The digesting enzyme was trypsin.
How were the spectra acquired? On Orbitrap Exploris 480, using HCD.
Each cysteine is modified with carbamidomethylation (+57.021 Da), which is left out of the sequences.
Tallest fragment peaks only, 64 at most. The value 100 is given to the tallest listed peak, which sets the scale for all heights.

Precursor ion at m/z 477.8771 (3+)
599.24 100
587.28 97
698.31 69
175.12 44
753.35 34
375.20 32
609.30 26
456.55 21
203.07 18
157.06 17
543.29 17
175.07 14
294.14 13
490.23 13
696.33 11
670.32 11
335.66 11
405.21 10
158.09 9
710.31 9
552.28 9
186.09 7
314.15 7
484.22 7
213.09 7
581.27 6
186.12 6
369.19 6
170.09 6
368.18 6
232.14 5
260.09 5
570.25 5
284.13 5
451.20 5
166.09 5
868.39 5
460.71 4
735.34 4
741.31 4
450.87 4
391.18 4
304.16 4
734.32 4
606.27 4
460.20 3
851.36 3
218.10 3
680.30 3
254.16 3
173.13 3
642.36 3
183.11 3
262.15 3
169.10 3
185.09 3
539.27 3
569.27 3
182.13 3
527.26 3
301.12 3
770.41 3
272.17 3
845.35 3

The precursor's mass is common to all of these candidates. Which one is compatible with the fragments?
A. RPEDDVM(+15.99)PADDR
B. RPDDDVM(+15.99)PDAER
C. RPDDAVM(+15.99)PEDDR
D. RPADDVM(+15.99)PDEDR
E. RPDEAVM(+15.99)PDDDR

Select B (RPDDDVM(+15.99)PDAER). For the b and y ions, the match counts are 2 for A, 13 for B, 4 for C, 2 for D and 4 for E.

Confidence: confident, 99%
Peak annotations: {"y1": 175.12, "y2": 304.16, "y3": 375.20, "y4": 490.23, "y5": 587.28, "y5^2": 294.14, "y6": 734.32, "b2": 254.16, "b3": 369.19, "b4": 484.22, "b5": 599.24, "b6": 698.31, "b7": 845.35, "y1-NH3": 158.09, "y5-H2O": 569.27, "y5-NH3": 570.25, "b6-H2O": 680.30, "a6": 670.32, "p-CH4SO^3": 456.55, "internal PD-CO": 185.09, "internal PD": 213.09, "internal PDA": 284.13}